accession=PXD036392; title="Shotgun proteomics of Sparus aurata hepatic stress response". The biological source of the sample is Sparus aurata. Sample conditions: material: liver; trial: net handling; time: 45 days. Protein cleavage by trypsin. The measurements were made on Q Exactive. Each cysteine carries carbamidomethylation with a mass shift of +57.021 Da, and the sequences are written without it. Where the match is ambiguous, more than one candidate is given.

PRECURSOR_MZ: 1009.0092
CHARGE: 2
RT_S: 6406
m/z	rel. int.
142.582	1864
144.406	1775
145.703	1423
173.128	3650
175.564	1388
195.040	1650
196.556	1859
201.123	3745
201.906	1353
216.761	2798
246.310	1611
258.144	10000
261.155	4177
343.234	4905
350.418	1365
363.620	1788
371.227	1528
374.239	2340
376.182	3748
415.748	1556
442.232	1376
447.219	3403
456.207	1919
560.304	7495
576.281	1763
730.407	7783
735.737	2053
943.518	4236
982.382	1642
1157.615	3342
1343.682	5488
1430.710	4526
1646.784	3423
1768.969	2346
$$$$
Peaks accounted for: 261.16 y3 | 376.18 y4 | 447.22 y5 | 560.30 y6 | 730.41 y8 | 943.52 y10 | 1157.62 y12 | 1343.68 y14 | 1430.71 y15 | 1646.78 y17 | 201.12 b2 | 258.14 b3 | 371.23 b4 | 173.13 a2 | 343.23 a4
Peptide: SLGLSESGEDVNVGILADGGK (99%)
Modifications: none | Formula: C84H141N23O34 | Calculated mass: 2016.0011 Da | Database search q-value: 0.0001 | Protein: Protein disulfide-isomerase A4 (PDIA4, A0A671WKI0) | Observed mass: 2016.004 Da